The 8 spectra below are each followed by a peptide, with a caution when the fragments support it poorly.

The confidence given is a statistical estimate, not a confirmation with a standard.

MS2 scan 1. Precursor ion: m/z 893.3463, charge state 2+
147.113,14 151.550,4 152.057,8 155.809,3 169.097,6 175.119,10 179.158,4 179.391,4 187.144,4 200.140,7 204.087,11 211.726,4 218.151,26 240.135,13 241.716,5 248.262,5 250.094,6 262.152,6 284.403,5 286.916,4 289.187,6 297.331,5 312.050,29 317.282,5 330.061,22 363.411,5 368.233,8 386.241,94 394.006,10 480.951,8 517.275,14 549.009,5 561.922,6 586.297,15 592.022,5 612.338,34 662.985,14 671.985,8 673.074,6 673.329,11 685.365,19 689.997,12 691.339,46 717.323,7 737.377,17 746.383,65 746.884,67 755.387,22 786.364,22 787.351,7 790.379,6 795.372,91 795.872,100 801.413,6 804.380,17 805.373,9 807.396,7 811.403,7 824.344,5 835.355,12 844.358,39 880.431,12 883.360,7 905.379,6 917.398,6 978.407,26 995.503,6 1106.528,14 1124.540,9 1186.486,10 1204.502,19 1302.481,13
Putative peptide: VSSSRS[Phospho]VS[Phospho]GS[Phospho]PEPAAK - 75%; or VS[Phospho]SSRSVS[Phospho]GS[Phospho]PEPAAK - 15%
Localization is not certain.
Explained peaks, taking the likeliest candidate: 147.113 = y1; 169.097 = b2-H2O; 200.140 = y2-H2O; 218.151 = y2; 240.135 = int(PAA); 289.187 = y3; 368.233 = y4-H2O; 386.241 = y4; 517.275 = b5; 586.297 = b6-H3PO4; 612.338 = y6; 685.365 = b7-H3PO4; 844.358 = precursor-H3PO4++; 905.379 = y9-H3PO4; 1302.481 = b12-H3PO4

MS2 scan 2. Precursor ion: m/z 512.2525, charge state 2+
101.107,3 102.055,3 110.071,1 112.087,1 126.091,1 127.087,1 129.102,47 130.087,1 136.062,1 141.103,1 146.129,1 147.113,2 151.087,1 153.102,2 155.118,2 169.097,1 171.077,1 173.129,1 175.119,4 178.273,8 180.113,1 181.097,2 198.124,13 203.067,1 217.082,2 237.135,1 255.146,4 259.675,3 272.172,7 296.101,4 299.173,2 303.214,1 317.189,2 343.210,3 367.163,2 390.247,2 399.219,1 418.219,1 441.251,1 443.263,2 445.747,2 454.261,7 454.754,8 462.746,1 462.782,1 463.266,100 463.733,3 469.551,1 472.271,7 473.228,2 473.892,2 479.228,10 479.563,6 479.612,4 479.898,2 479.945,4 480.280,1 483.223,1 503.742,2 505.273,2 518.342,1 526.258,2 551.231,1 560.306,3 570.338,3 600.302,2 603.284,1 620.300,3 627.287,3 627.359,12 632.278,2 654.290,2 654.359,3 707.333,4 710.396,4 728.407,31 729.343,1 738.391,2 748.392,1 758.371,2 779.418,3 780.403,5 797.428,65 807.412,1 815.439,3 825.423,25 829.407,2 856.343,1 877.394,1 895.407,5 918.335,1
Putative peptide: no confident match

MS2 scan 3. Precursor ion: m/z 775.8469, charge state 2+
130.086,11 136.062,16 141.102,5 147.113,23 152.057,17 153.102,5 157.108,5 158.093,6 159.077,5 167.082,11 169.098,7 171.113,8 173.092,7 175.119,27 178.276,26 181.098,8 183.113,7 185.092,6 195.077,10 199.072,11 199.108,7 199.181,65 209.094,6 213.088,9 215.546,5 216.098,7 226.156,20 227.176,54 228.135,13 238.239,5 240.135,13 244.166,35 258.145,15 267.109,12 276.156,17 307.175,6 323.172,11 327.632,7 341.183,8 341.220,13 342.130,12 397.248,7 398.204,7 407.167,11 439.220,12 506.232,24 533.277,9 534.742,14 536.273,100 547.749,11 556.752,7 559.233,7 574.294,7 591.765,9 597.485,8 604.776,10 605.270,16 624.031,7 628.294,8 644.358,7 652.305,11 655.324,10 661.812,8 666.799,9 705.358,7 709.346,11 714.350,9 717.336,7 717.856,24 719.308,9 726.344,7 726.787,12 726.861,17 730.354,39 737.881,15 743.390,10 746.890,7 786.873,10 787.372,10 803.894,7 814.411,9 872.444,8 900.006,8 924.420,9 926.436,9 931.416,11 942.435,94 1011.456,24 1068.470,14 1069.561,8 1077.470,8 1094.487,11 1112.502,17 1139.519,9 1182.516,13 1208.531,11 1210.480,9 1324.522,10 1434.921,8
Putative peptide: ILNTS[Phospho]PDGHPYEK - 99%
Modified residues: phosphorylation on S5
Molecular formula: C65H100N17O25P
Calculated monoisotopic mass: 1549.6814 Da
Residues the ladder does not order: T4-S5, P6-D7, G8-H9
Explained peaks: 130.086 = y1-NH3; 147.113 = y1; 185.092 = int(PD-CO); 199.181 = a2; 213.088 = int(PD); 216.098 = int(NT); 227.176 = b2; 228.135 = int(LN); 258.145 = y2-H2O; 276.156 = y2; 341.220 = b3; 407.167 = int(PDGH); 439.220 = y3; 506.232 = y9-H3PO4++; 536.273 = y4; 655.324 = y5-H2O; 719.308 = y12++; 726.861 = precursor-H3PO4++; 730.354 = y6; 924.420 = y8-H2O; 942.435 = y8; 1011.456 = y9-H3PO4; 1210.480 = y10; 1324.522 = y11

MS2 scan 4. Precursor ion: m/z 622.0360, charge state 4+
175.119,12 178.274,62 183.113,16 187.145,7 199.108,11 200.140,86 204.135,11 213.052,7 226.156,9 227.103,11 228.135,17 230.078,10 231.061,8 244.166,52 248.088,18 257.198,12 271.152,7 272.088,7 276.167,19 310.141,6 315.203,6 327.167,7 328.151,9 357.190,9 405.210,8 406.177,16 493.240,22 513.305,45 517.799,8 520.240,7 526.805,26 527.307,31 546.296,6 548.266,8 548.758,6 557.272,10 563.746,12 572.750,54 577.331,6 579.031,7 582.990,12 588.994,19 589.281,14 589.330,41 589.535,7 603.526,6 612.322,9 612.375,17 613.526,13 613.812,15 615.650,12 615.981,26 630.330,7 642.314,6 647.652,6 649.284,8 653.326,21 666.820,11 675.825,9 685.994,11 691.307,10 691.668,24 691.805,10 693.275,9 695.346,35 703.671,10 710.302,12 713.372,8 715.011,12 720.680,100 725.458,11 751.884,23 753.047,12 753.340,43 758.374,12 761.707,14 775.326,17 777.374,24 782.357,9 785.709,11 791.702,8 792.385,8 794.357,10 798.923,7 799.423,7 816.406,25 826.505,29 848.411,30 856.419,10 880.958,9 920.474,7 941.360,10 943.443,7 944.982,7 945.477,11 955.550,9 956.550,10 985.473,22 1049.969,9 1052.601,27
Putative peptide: NLSDS[Phospho]EKELYIQHAKEDETR - 55%; or NLS[Phospho]DSEKELYIQHAKEDETR - 45%
Localization is not certain.
Explained peaks, taking the likeliest candidate: 175.119 = y1; 200.140 = a2; 228.135 = b2; 276.167 = y2; 405.210 = y3; 493.240 = y8++; 520.240 = y4; 548.266 = y9-H2O++; 548.758 = y9-NH3++; 557.272 = y9++; 613.812 = y10++; 630.330 = y15+++; 649.284 = y5; 685.994 = y16+++; 695.346 = y11++; 751.884 = y12++; 753.340 = y18+++; 777.374 = y6; 816.406 = y13++; 848.411 = y7; 944.982 = y15++; 945.477 = y15++ isotope; 985.473 = y8

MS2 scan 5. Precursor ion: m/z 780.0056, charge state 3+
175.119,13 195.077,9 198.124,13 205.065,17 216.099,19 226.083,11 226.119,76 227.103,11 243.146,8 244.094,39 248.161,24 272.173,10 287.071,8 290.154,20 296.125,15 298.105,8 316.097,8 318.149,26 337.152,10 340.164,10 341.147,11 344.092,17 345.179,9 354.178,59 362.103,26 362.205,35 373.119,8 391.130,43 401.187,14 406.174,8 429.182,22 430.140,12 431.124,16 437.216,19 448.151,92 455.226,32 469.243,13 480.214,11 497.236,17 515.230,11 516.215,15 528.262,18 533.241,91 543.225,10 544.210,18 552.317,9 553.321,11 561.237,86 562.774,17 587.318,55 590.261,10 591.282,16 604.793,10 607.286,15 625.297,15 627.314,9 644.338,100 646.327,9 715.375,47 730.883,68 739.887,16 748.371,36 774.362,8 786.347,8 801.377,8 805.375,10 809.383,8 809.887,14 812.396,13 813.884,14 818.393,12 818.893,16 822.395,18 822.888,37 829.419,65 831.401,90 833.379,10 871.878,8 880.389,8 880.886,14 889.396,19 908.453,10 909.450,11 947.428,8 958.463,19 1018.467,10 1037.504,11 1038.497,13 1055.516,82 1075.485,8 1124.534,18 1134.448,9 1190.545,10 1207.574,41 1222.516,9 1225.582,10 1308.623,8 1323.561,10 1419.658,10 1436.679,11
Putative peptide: NEM[Oxidation]GIPQQTTS[Phospho]PENAGPQNTK - 98%
Modified residues: oxidation on M3 and phosphorylation on S11
Molecular formula: C91H149N28O40PS
Calculated monoisotopic mass: 2336.9944 Da
Residues the ladder does not order: N1-E2, P6-Q7, Q8-T9, P17-Q18, T20-K21
Explained peaks: 198.124 = int(PQ-CO); 205.065 = int(M[Oxidation]G); 216.099 = a2; 226.083 = b2-H2O; 226.119 = int(PQ); 227.103 = int(PE); 244.094 = b2; 248.161 = y2; 318.149 = int(M[Oxidation]GI); 340.164 = int(PQN); 341.147 = int(PEN); 345.179 = y3-NH3; 354.178 = int(PQQ); 362.205 = y3; 373.119 = b3-H2O; 391.130 = b3; 430.140 = b4-H2O; 431.124 = b4-NH3; 448.151 = b4; 455.226 = int(PQQT); 497.236 = b5-CH4SO; 528.262 = y10++; 533.241 = a5; 543.225 = b5-H2O; 544.210 = b5-NH3; 561.237 = b5; 562.774 = y11-H3PO4++; 587.318 = y5; 627.314 = y6-NH3; 644.338 = y6; 715.375 = y7; 786.347 = b7; 812.396 = y8-NH3; 829.419 = y8; 880.389 = y16-H2O++; 880.886 = y16-NH3++; 889.396 = y16++; 958.463 = y9; 1037.504 = y10-H2O; 1038.497 = y10-NH3; 1055.516 = y10; 1124.534 = y11-H3PO4; 1222.516 = y11; 1225.582 = y12-H3PO4; 1323.561 = y12

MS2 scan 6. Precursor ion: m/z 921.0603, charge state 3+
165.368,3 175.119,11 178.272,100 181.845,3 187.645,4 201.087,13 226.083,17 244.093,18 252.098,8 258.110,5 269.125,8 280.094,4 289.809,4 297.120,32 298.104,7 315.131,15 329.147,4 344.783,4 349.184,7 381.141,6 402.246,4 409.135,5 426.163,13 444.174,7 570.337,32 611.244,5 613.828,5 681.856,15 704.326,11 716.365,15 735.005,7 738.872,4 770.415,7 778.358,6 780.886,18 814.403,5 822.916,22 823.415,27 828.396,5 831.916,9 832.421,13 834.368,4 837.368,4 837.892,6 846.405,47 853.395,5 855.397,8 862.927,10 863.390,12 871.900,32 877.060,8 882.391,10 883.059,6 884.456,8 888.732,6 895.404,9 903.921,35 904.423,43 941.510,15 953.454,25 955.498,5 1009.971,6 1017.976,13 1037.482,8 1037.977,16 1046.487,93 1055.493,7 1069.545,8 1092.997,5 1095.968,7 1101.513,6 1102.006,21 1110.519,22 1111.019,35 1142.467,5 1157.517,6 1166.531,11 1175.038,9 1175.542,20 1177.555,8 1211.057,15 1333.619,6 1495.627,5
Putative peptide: ENAEQGEVDMES[Phospho]HRNANAEPAVQR - 99%
Modified residues: phosphorylation on S12
Molecular formula: C106H170N37O46PS
Calculated monoisotopic mass: 2760.1559 Da
Residues the ladder does not order: E1-N2, Q5-D9, M10-S12, H13-R14, A18-E19, P20-A21, V22-Q23
Explained peaks: 175.119 = y1; 201.087 = int(AE); 226.083 = b2-H2O; 244.093 = b2; 258.110 = int(EQ); 297.120 = b3-H2O; 298.104 = b3-NH3; 315.131 = b3; 329.147 = int(AEQ); 402.246 = y3; 426.163 = b4-H2O; 444.174 = b4; 570.337 = y5; 611.244 = b6-H2O; 681.856 = y12++; 716.365 = y13-H3PO4++; 770.415 = y7; 780.886 = y14-H3PO4++; 846.405 = y15-H3PO4++; 884.456 = y8; 895.404 = y15++; 903.921 = y16-H3PO4++; 904.423 = y16-H3PO4++ isotope; 953.454 = y17-H3PO4++; 955.498 = y9; 1017.976 = y18-H3PO4++; 1046.487 = y19-H3PO4++; 1069.545 = y10; 1095.968 = b20-H3PO4++; 1110.519 = y20-H3PO4++; 1111.019 = y20-H3PO4++ isotope; 1175.038 = y21-H3PO4++; 1175.542 = y21-H3PO4++ isotope

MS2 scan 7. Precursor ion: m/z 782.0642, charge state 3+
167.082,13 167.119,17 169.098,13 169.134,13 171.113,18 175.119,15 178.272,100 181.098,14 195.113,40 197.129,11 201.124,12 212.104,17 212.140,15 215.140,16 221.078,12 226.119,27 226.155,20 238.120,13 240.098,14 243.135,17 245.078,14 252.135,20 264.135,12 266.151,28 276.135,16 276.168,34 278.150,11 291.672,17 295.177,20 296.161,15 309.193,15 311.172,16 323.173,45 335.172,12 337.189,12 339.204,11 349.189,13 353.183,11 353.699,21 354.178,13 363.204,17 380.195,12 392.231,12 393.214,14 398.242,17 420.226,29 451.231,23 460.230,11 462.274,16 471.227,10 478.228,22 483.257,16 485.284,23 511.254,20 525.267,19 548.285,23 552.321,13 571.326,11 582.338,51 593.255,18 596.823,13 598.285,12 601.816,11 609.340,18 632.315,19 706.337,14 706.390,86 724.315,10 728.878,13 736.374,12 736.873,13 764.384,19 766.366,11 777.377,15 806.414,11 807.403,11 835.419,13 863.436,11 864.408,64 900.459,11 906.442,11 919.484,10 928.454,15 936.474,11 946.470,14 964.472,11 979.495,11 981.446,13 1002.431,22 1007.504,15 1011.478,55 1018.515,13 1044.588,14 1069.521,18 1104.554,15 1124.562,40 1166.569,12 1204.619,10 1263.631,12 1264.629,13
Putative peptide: LEGKKS[Phospho]PLSSILFSALDSDTR - 65%; or LEGKKSPLS[Phospho]SILFSALDSDTR - 20%; or LEGKKSPLSS[Phospho]ILFSALDSDTR - 15%
Localization is not certain.
Explained peaks, taking the likeliest candidate: 175.119 = y1; 215.140 = a2; 243.135 = b2; 276.168 = y2; 478.228 = y4; 593.255 = y5; 601.816 = b11-H2O++; 706.337 = y6; 777.377 = y7; 864.408 = y8; 1011.478 = y9; 1124.562 = y10

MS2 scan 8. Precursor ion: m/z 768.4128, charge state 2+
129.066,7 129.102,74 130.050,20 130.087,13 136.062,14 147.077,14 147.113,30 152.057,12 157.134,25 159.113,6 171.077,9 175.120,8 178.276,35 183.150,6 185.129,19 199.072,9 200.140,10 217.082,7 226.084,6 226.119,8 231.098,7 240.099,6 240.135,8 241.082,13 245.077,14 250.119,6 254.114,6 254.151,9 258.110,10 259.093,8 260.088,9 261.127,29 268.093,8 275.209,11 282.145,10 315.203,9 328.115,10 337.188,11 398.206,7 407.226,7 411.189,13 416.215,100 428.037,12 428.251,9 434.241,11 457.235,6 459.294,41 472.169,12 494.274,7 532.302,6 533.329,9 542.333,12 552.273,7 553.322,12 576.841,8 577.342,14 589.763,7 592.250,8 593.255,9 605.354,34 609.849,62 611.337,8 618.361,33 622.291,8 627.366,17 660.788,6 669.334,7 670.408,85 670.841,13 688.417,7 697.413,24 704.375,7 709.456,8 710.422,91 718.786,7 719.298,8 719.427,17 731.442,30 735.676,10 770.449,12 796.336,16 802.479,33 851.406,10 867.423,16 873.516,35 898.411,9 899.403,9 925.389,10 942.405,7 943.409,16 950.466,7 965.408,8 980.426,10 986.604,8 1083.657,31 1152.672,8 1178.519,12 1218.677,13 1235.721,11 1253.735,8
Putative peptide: AITS[Phospho]PLAAGSKPSKK - 95%
Modified residues: phosphorylation on S4
Molecular formula: C64H115N18O23P
Calculated monoisotopic mass: 1534.8120 Da
Residues the ladder does not order: A1-I2, T3-S4, G9-K11, P12-S13
Explained peaks: 129.102 = y1-H2O; 130.087 = y1-NH3; 147.113 = y1; 157.134 = a2; 185.129 = b2; 275.209 = y2; 428.251 = y9-H2O++; 459.294 = y4; 533.329 = y11-H2O++; 542.333 = y11++; 576.841 = y12-H3PO4++; 627.366 = y13-H3PO4++; 719.427 = precursor-H3PO4++; 731.442 = y7; 802.479 = y8; 873.516 = y9; 986.604 = y10; 1083.657 = y11; 1152.672 = y12-H3PO4; 1253.735 = y13-H3PO4

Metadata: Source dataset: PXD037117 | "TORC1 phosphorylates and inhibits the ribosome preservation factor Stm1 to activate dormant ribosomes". Species listed for the study: Saccharomyces cerevisiae and Homo sapiens. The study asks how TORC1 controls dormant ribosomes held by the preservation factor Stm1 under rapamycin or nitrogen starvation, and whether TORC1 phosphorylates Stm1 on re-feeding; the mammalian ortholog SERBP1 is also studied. Instrument for these spectra: Orbitrap Fusion Lumos.